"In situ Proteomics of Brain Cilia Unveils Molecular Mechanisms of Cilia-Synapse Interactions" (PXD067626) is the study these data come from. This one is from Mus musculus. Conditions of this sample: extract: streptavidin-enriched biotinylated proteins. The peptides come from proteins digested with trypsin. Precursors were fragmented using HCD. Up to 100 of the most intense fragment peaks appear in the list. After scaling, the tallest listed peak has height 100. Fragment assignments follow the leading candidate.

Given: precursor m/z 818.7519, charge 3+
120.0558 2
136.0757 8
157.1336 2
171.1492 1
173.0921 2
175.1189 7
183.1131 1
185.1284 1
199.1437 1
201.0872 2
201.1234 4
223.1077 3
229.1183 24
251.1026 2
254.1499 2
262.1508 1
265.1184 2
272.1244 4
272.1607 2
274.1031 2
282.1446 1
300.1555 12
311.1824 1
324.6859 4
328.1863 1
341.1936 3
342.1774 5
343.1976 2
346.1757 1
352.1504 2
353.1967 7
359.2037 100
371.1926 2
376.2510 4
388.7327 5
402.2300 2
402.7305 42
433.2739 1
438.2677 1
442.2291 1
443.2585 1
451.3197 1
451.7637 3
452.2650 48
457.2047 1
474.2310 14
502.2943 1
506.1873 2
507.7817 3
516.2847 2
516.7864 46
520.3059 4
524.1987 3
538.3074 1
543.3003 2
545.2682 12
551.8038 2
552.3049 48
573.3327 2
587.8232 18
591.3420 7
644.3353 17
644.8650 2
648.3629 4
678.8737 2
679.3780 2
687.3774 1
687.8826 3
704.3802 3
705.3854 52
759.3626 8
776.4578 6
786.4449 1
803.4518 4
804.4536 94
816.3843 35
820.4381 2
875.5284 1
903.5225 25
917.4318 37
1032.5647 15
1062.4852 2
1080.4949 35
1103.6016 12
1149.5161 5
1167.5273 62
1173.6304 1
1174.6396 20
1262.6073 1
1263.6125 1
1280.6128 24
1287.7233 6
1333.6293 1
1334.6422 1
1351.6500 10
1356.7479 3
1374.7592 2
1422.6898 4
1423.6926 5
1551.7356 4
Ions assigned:
y1 +R 175.1189
y2 +S 262.1508
y3 +P 359.2037
y4 +D 474.2310
y5 +A 545.2682
y6 +V 644.3353
y7 +D 759.3626
y8 +G 816.3843
y9 +T 917.4318
y10 +Y 1080.4949
y11 +S 1167.5273
y12 +I 1280.6128
y13 +A 1351.6500
y14 +A 1422.6898
y15 +E 1551.7356
b1 +[+304.2071]-A 376.2510
b2 +G 433.2739
b3 +S 520.3059
b4 +A 591.3420
b5 +G 648.3629
b6 +G 705.3854
b7 +V 804.4536
b8 +V 903.5225
b9 +E 1032.5647
b10 +A 1103.6016
b11 +A 1174.6396
b12 +I 1287.7233
b13 +S 1374.7592
y3-H2O 341.1936
y3-NH3 342.1774
y4-NH3 457.2047
y10-H2O 1062.4852
y11-H2O 1149.5161
y12-H2O 1262.6073
y13-H2O 1333.6293
b3-H2O 502.2943
b4-H2O 573.3327
b6-H2O 687.3774
b7-H2O 786.4449
b13-H2O 1356.7479
a7 776.4578
a8 875.5284
internal-AI-CO 157.1336
internal-VV-CO 171.1492
internal-EA-CO 173.0921
internal-IS-H2O 183.1131
internal-AI 185.1284
internal-VV 199.1437
internal-EA 201.0872
internal-IS 201.1234
internal-SY-CO 223.1077
internal-VE 229.1183
internal-SY 251.1026
internal-AIS-H2O 254.1499
internal-YT 265.1184
internal-EAA 272.1244
internal-AIS 272.1607
internal-TGD 274.1031
internal-VEA-H2O 282.1446
internal-VEA 300.1555
internal-VVE 328.1863
internal-AAIS 343.1976
internal-SYT 352.1504
internal-VEAA 371.1926
immonium Y 136.0757
y12-H2O 13C 1263.6125
y13-H2O 13C 1334.6422
y14 13C 1423.6926
Hits:
- [+304.2071]-AGSAGGVVEAAISYTGDVADPSR	99%
Precursor error: -0.8 ppm; Matched intensity: 74%; Bond coverage: 22 of 22; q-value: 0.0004; Observed mass: 2453.234 Da; Cleavage: one end was not made by the enzyme; Residues the ladder does not order: none